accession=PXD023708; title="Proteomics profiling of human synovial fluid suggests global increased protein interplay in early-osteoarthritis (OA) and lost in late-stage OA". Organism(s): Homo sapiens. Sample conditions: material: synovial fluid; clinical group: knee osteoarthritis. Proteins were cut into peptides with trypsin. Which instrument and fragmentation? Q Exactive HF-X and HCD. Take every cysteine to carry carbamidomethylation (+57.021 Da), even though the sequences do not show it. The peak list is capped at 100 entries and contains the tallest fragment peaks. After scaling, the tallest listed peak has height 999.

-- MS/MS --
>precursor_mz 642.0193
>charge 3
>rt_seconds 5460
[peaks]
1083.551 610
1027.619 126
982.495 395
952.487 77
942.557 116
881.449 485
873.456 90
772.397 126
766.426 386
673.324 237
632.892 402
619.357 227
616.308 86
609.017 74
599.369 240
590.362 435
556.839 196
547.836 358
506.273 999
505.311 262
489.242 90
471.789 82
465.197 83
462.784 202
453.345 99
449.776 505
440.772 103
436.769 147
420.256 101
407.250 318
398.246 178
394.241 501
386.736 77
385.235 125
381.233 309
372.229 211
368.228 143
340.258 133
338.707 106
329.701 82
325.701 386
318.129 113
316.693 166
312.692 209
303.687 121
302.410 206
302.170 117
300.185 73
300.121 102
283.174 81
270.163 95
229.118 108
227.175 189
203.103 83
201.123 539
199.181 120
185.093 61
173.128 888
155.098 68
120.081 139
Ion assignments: 199.181: a2, 227.175: b2, 340.258: b3, 453.345: b4, 616.308: y5, 673.324: y6, 772.397: y7, 873.456: y8, 952.487: y9-H2O
Match: LIILLTDGDPTVGETNPR (highly likely)
Molecular formula: C84H142N22O29 | Theoretical neutral mass: 1923.0313 Da | Bond coverage: 7 of 17 | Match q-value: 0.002 | Protein match: Inter-alpha-trypsin inhibitor heavy chain H4 (ITIH4, Q14624) | Protein's organism: Homo sapiens | Precursor neutral mass: 1923.036 Da | Order not shown by the fragments: L5-P10, E14-R18